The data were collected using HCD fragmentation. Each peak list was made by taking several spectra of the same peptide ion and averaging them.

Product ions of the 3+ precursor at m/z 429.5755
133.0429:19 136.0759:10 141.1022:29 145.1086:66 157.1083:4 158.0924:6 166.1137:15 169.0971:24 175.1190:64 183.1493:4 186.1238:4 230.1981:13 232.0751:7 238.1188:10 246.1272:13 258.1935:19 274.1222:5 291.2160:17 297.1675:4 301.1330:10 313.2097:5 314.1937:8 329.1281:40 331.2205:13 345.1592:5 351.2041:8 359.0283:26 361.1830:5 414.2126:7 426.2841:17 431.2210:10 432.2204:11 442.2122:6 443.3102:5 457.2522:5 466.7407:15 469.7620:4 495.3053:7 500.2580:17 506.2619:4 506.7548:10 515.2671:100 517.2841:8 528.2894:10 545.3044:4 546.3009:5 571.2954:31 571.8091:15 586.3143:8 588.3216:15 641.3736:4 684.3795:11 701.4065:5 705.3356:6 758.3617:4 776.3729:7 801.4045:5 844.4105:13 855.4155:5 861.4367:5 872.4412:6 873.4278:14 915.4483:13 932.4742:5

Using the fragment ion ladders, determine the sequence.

The 3+ precursor at m/z 429.5755 corresponds to a neutral mass of 1285.705 Da.

With water plus a proton (19.018) as the starting point, the y ladder from the C-terminus reads:
y1 175.1190: +156.1012 = R
y2 331.2205: +156.1015 = R
y? 517.2841: +186.0636 = perhaps W, or A + D, or E + G (order unknown)
y? 588.3216: +71.0375 = A
y? 701.4065: +113.0849 = L/I
y? 861.4367: +160.0302 = perhaps C + G (order unknown)
y? 932.4742: +71.0375 = A
Last y ion to whole peptide (MH+): 354.24 = perhaps L/I + P, after taking off the terminal +144.10 (order unknown)

b ions in order from the N-terminus, measured from a proton (1.007):
b1 258.1935: +257.1862 = L/I with the terminal +144.10
b3 426.2841: +168.0906 = perhaps A + P (order unknown)
b? 586.3143: +160.0302 = perhaps C + G (order unknown)

Between the cleavages of b 258.1935 and y 932.4742, by the precursor mass: 97.05 = P

Putting the steps together: (itraq4)-LPA{160.0302}LA{186.0636}RR. This is not a full sequence. I and L are not distinguished.

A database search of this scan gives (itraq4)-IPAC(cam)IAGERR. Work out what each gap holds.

160.0302 Da is C(cam), whose residues add up to 160.031.
186.0636 Da is GE, whose residues add up to 186.064.
The peptide's calculated mass is 1285.705 Da.

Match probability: 99%
What each peak is: 133.0429 imm(C(cam)); 141.1022 internal-PA-CO; 145.1086 tag ion; 157.1083 y1-H2O; 158.0924 y1-NH3; 166.1137 y2^2; 169.0971 internal-PA; 175.1190 y1; 230.1981 a1; 232.0751 internal-AC(cam); 246.1272 internal-C(cam)I-CO; 258.1935 b1; 274.1222 internal-C(cam)I; 313.2097 y2-H2O; 314.1937 y2-NH3; 329.1281 internal-PAC(cam); 331.2205 y2; 345.1592 internal-AC(cam)I; 351.2041 y6^2; 414.2126 internal-AGER; 426.2841 b3; 431.2210 y7^2; 442.2122 internal-PAC(cam)I; 466.7407 y8^2; 500.2580 y4-NH3; 506.2619 y9-H2O^2; 506.7548 y9-NH3^2; 515.2671 y9^2; 517.2841 y4; 571.2954 y5-NH3; 586.3143 b4; 588.3216 y5; 684.3795 y6-NH3; 701.4065 y6; 844.4105 y7-NH3; 861.4367 y7; 915.4483 y8-NH3; 932.4742 y8